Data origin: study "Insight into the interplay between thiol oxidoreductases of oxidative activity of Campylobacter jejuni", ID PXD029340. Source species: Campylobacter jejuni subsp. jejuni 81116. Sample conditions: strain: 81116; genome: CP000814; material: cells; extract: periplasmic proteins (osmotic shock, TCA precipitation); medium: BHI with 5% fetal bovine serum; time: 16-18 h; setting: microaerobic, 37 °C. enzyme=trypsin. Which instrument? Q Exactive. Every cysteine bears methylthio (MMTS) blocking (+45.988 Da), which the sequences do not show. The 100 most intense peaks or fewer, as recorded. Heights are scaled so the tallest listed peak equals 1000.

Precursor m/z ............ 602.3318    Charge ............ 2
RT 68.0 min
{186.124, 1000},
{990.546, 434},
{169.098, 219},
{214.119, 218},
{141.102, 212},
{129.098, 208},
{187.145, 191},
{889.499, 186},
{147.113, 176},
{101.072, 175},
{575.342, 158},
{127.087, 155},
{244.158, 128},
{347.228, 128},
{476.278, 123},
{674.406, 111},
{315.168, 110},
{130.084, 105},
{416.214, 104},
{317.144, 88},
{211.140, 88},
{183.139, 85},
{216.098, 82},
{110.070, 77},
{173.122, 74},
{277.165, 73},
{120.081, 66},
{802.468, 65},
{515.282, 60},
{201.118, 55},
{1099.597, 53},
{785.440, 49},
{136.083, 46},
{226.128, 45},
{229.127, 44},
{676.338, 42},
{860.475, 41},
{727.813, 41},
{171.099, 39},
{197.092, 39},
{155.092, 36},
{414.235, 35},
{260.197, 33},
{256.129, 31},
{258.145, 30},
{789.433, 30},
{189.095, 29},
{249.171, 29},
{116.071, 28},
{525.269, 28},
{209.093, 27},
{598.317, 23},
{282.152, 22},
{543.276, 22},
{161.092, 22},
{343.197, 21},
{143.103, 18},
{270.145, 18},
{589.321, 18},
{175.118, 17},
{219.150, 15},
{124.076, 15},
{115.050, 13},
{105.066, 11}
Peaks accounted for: y_1+ at 147.11; y_2+ at 260.20; y_3+ at 347.23; y_5+ at 575.34; y_6+ at 674.41; y_7+ at 802.47; y_8+ at 889.50; y_9+ at 990.55; b_2+ at 214.12; b_3+ at 315.17; y_1-NH3+ at 130.08; y_7-NH3+ at 785.44; b_2-NH3+ at 197.09; a_2+ at 186.12; internal SQ at 216.10; internal TSQ at 317.14; internal SQVV at 414.24; internal VTSQ at 416.21; imm Q at 101.07
Peptide call: NVTSQVVESIK
ID confidence: confident
Calculated mass: 1202.6507 Da
Precursor error: -1.3 ppm
Bond coverage: 8 of 10
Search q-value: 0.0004
Neutral mass: 1202.649 Da
Order taken from the database: N1-V2, V7-E8